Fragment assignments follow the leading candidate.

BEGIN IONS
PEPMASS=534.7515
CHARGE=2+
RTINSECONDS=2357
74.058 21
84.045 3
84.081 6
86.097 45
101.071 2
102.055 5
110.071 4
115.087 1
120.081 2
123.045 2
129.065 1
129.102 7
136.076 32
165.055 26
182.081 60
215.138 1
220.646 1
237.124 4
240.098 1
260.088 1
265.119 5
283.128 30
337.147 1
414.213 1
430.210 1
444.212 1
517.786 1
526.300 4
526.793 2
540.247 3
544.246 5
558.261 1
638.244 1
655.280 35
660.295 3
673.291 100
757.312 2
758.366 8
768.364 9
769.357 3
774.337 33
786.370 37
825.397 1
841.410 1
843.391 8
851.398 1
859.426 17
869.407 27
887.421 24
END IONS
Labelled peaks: b6 at 673.29 | y1 at 182.08 | L/I immonium at 86.10 | b7 at 786.37 | b6-H2O at 655.28 | Y immonium at 136.08 | y2 at 283.13 | b8-H2O at 869.41 | b8 at 887.42 | a8 at 859.43 | b7-H2O at 768.36 | y2-H2O at 265.12 | a1 at 102.06 | E-H2O immonium at 84.05 | b7-NH3 at 769.36 | b5-H2O at 540.25 | Q immonium at 101.07 | internal IT at 215.14 | b3 at 414.21 | internal SGD at 260.09 | b8++ at 444.21 | b6++ at 337.15 | b2-H2O at 240.10 | b5 at 558.26
Rank 1: EQRSGDITY, 0.99
Modifications: none; Molecular formula: C44H69N13O18; Precursor error: +0.1 ppm; Matched intensity: 75%; Precursor neutral mass: 1067.488 Da

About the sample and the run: Sample from Homo sapiens. Experimental condition: extract: MHC class I immunoprecipitated peptides. The experiment did not involve protease digestion of the sample. The instrument in this experiment was orbitrap.